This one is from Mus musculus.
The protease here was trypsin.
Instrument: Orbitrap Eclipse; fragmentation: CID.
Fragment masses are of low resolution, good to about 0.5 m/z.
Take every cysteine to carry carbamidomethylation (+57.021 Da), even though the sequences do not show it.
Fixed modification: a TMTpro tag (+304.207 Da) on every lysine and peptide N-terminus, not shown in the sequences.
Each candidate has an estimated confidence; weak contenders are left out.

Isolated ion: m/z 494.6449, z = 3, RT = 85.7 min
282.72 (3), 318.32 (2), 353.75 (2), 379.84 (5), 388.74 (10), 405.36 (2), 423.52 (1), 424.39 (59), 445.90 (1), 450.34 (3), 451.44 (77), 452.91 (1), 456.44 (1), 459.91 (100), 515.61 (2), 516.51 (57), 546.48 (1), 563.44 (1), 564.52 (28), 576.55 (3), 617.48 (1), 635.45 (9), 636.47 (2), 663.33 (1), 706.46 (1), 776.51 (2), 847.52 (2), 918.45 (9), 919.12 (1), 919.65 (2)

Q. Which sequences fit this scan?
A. TADALAALK (0.99)

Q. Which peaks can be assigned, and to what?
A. 282.72 (y2 2+) | 318.32 (y3 2+) | 379.84 (b5-H2O 2+) | 388.74 (b5 2+) | 424.39 (b6 2+) | 451.44 (y1) | 459.91 (b7 2+) | 516.51 (b8 2+) | 564.52 (y2) | 635.45 (y3) | 636.47 (y3 isotope) | 776.51 (b5) | 847.52 (b6) | 918.45 (b7)

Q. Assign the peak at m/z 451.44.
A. For m/z 451.44, the assignment is y1: the last residue (K), charge 1+.

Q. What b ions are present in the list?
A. b5, b6, b7 and b8.

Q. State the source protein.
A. Serine--tRNA ligase, cytoplasmic (Sars1, P26638), residues 91 to 99.